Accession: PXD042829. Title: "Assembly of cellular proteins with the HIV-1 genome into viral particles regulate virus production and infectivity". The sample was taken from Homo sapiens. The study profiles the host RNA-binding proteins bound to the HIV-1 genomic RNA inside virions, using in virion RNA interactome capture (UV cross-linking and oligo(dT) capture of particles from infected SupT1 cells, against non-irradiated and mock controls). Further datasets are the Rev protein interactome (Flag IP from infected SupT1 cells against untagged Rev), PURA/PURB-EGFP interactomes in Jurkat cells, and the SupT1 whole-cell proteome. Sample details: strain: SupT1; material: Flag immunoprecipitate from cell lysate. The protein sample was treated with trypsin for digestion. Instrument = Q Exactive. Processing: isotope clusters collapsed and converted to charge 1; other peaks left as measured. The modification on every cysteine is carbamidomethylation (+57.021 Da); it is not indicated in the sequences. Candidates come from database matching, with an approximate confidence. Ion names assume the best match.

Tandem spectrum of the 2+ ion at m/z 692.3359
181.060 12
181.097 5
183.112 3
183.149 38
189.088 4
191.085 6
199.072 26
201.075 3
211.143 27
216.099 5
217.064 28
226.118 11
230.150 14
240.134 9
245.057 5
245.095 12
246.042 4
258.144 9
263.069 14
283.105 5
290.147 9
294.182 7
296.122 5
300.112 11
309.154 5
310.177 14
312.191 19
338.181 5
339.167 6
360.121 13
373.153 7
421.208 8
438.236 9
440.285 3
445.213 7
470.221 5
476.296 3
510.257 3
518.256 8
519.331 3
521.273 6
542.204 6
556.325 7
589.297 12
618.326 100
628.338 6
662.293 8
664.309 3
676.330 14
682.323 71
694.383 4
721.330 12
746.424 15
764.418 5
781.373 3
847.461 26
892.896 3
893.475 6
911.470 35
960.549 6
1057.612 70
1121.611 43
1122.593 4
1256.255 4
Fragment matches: 310.18 [y2 +YK], 438.24 [y3 +Q], 682.32 [y5 +PM[Oxidation]], 911.47 [y7 +TK], 1121.61 [y9 +PL], 263.07 [b2 +M[Oxidation]D], 360.12 [b3 +P], 421.21 [y3-17], 521.27 [y4-64], 618.33 [y5-64], 746.42 [y6-64], 960.55 [y8-64], 1057.61 [y9-64], 199.07 [b2-64], 245.06 [b2-18], 296.12 [b3-64], 510.26 [b5-64], 294.18 [int PLT-18], 312.19 [int PLT], 373.15 [int PM[Oxidation]Q], 440.29 [int PLTK]
Best match: M[Oxidation]DPLTKPM[Oxidation]QYK (confident, 99%)
Monoisotopic mass: 1382.6574 Da; Precursor error: -0.1 ppm; Intensity explained: 55%; Cleavages seen: 6 of 10; Species: Homo sapiens; Neutral mass: 1382.657 Da; Order taken from the database: M1-D2, T5-K6, P7-M8, Y10-K11